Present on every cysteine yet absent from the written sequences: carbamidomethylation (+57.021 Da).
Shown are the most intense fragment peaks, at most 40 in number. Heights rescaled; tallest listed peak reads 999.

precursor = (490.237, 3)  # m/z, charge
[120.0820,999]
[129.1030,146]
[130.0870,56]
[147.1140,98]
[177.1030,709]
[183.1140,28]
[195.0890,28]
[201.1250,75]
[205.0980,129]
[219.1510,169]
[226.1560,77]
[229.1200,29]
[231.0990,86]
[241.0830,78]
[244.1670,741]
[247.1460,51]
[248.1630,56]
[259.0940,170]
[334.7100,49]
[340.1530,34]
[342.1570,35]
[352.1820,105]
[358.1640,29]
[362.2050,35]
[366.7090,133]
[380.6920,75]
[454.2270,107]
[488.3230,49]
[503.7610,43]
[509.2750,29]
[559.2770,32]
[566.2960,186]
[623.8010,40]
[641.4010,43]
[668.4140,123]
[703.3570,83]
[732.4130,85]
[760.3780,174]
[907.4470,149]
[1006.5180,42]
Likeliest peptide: GFEEVFGHGFNTK [confident]
Chemical formula: C68H93N17O20; Calculated mass: 1467.6783 Da; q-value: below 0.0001; Measured neutral mass: 1467.689 Da; Residues the ladder does not order: G1-F2
Assigned peaks:
* 120.08 = Imm-F
* 129.10 = y1-H2O
* 130.09 = y1-NH3
* 147.11 = y1
* 177.10 = a2
* 195.09 = internal GH
* 201.13 = internal EV-CO
* 205.10 = b2
* 219.15 = internal VF-CO
* 229.12 = internal EV
* 231.10 = internal EE-CO
* 241.08 = internal EE-H2O
* 247.15 = internal VF
* 248.16 = y2
* 259.09 = internal EE
* 340.15 = internal EEV-H2O
* 342.16 = internal FGH
* 352.18 = y6 2+
* 358.16 = internal EEV
* 362.21 = y3
* 380.69 = y7 2+
* 454.23 = y8 2+
* 503.76 = y9 2+
* 509.28 = y4
* 559.28 = y10-H2O 2+
* 566.30 = y5
* 623.80 = y11-H2O 2+
* 703.36 = y6
* 760.38 = y7
* 907.45 = y8
* 1006.52 = y9

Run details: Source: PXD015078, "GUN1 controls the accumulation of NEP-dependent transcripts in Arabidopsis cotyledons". Source species: Arabidopsis thaliana. Sample details: strain: Col-0; genotype: wild type; material: seedlings (cotyledons); treatment: lincomycin; time: 6 days after sowing; extract: soluble protein fraction. The enzyme used for digestion was trypsin. The mass spectrometer used for acquisition was Q Exactive.